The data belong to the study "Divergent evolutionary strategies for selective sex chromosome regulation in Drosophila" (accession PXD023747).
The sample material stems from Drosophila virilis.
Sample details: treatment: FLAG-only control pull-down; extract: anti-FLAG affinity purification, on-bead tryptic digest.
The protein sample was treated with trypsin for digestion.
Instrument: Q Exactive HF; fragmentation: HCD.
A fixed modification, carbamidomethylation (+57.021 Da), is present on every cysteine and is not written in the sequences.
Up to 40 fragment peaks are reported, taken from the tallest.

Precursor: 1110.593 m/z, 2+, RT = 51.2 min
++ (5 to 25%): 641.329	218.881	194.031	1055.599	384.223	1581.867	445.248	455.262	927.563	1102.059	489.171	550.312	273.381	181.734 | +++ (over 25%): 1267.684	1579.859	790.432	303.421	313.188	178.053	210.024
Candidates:
#1 LAQAAADPSKPDQQLAAVQAAR 90%
PTMs: none
Share of listed intensity explained: 66%
Backbone bonds with an ion: 7 of 21
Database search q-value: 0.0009
Neutral mass: 2219.171 Da
Stretches of unproven order: L1-Q3, A6-D7, P8-K10, P11-D12, Q13-V18, Q19-R22
Labelled peaks: b3 313.188, b4 384.223, y4 445.248, b5 455.262, b7 641.329, y15++ 790.432, y10 1055.599, y12 1267.684, y15 1579.859